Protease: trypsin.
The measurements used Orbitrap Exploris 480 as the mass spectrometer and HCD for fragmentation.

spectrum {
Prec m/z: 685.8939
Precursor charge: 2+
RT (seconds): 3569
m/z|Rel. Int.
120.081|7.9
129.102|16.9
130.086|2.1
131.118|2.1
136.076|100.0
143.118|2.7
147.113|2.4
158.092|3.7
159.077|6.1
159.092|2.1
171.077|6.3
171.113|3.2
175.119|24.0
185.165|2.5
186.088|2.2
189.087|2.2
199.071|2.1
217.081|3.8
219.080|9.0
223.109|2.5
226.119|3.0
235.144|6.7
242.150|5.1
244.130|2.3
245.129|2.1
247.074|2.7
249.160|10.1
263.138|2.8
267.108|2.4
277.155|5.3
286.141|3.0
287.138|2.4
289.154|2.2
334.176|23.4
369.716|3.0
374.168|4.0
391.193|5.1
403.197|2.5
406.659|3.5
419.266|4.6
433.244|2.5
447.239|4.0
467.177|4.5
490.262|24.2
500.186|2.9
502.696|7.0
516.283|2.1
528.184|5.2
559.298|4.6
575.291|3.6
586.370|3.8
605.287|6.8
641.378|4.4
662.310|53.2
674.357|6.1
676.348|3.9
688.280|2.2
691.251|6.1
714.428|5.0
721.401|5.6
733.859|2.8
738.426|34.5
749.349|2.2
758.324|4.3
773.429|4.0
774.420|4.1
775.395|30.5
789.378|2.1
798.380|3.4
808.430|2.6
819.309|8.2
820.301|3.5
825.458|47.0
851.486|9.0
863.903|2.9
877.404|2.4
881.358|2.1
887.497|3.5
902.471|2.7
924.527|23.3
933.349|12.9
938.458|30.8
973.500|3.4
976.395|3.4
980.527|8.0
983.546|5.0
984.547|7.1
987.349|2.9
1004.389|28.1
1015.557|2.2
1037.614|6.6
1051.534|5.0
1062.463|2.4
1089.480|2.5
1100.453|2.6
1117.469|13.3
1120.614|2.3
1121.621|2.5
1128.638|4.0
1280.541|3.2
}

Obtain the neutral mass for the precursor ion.
Using (m/z − 1.00728) × 2, the mass is 1369.773 Da.

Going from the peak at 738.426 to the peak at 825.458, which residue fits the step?
The residue matching the gap of 87.032 is serine (S), residue mass 87.032.

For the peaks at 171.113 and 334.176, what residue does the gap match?
The separation is 163.063, consistent with tyrosine (Y) at residue mass 163.063.

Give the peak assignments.
- 136.08: imm. Y
- 825.46: y7
- 738.43: y6
- 175.12: y1
- 334.18: b3
- 924.53: y8
- 1037.61: y9
- 721.40: y6-NH3
- 641.38: y5
- 158.09: y1-NH3
- 171.11: b2
- 369.72: y6++
- 143.12: a2
- 808.43: y7-NH3
- 433.24: int. GYLV

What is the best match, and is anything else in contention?
LGYLVSPPQQIR (99%)

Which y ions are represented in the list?
y1, y5, y6, y7, y8 and y9.

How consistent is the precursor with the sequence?
The theoretical value, m/z 685.8932, yields a relative error of +1.1 ppm.